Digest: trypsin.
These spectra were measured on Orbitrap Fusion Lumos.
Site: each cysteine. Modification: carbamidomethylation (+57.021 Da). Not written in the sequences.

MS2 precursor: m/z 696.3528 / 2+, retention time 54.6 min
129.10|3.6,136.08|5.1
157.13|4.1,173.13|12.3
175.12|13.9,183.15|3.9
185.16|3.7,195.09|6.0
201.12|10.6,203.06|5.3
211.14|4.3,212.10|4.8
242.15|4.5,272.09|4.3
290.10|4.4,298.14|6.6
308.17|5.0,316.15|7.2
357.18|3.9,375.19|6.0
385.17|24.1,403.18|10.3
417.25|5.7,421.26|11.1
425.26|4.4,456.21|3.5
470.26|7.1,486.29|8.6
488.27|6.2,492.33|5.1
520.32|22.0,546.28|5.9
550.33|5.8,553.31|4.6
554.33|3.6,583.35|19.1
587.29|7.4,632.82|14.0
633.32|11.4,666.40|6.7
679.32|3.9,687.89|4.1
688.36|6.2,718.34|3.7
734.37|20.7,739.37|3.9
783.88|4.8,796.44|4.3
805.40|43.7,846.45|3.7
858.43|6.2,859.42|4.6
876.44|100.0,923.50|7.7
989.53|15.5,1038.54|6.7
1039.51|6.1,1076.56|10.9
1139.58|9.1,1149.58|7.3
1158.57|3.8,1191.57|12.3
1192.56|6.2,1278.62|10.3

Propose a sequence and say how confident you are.
LSDSIAATSELER - confident, 99%

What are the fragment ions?
175.12 y1, 417.25 y3, 546.28 y4, 633.32 y5, 734.37 y6, 805.40 y7, 876.44 y8, 989.53 y9, 1076.56 y10, 1191.57 y11, 1278.62 y12, 201.12 b2, 316.15 b3, 403.18 b4, 587.29 b6, 858.43 y8-18, 859.42 y8-17, 298.14 b3-18, 385.17 b4-18, 173.13 a2, 375.19 a4, 203.06 internal SD, 272.09 internal SDS-18, 290.10 internal SDS

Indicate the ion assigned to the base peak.
The signal at m/z 876.44 corresponds to y8, namely the last 8 residues (AATSELER), charge 1+.

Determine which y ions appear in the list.
y1, y3, y4, y5, y6, y7, y8, y9, y10, y11 and y12.

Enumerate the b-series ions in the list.
b2, b3, b4 and b6.